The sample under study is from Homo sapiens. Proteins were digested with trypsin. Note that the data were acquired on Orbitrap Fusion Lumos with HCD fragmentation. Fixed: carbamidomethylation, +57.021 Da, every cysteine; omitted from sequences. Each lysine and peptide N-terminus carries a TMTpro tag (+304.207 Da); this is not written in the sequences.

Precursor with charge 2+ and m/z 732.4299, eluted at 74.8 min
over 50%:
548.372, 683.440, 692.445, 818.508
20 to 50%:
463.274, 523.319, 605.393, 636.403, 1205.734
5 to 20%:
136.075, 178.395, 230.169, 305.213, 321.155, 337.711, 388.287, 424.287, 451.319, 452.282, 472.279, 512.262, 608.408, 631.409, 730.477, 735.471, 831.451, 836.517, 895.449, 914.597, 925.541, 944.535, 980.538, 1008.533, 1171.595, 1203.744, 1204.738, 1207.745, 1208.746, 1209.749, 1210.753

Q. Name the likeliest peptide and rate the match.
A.
1. FALVT[Phospho]PK (99%)

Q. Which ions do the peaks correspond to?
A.
305.213: cleaved tag
424.287: a1
451.319: y1
452.282: b1
523.319: b2
548.372: y2
608.408: a3
631.409: y3-H3PO4
636.403: b3
683.440: prec-H3PO4^2+
730.477: y4-H3PO4
735.471: b4
818.508: b5-H3PO4
914.597: y6-H3PO4